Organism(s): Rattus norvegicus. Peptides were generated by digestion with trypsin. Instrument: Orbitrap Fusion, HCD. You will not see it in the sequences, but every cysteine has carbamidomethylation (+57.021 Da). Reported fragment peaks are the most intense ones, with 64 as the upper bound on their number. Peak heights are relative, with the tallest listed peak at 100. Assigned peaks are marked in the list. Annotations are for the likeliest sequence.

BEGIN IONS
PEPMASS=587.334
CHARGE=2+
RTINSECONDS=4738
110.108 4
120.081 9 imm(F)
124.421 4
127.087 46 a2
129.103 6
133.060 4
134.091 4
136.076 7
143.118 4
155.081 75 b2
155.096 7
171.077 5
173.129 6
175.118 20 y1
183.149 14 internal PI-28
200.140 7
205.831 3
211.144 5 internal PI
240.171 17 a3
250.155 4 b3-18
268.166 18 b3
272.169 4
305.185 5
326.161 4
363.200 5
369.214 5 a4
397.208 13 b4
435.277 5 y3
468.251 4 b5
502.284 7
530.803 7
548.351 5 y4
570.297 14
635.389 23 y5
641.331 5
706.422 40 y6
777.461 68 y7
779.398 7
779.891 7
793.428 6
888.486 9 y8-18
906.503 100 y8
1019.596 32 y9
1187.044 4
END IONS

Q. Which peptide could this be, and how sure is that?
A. {"GPIEAASLFLR": "99%"}

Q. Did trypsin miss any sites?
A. The peptide contains none.

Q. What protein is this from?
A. RNA helicase (Rig1, A0A8I6GKW7), residues 49 to 59 (other genes whose proteins hold it: 1).